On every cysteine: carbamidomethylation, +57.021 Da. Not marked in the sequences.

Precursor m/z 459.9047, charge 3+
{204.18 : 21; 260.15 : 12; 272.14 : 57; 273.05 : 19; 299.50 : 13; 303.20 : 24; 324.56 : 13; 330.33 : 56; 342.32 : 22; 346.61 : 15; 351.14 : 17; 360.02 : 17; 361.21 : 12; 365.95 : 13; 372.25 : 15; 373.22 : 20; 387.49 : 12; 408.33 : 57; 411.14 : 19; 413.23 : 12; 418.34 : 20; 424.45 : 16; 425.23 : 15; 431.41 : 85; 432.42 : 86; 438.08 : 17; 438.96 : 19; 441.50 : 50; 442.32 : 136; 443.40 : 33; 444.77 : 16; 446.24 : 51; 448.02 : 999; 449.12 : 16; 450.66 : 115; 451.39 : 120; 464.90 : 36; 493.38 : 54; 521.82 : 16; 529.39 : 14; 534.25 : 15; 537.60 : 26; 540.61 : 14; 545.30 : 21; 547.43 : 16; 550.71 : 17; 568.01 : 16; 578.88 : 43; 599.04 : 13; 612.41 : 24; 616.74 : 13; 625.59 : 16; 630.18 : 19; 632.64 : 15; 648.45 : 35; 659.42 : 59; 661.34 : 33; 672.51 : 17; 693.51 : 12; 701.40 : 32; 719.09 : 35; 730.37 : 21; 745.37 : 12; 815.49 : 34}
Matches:
  AGTYAPSANIQ[+0.9840]VGK, probability 0.75
  AGTYAPSAN[+0.9840]IQVGK, probability 0.15
Fragment assignments (top candidate):
204.18	y2
303.20	y3
330.33	y6 2+
408.33	b9-H2O 2+
432.42	y4
446.24	b5-H2O
464.90	b10-H2O 2+
493.38	y10 2+
545.30	y5
578.88	b12-H2O 2+
648.45	b7
659.42	y6
701.40	b8-H2O
730.37	y7
815.49	b9-H2O

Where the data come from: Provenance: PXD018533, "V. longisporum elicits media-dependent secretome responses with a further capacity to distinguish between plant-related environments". Source species: Verticillium longisporum. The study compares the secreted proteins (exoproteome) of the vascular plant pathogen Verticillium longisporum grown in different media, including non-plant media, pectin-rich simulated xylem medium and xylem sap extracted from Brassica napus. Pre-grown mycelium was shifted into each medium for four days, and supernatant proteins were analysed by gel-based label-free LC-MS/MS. Sample conditions: strain: Vl43; material: culture supernatant (exoproteome); medium: simulated xylem medium; time: 4 days in test medium after 4 days pre-culture. The proteins were cleaved with trypsin. Note that the data were acquired on LTQ Orbitrap Velos with CID fragmentation. Fragment m/z values are accurate only to about 0.5.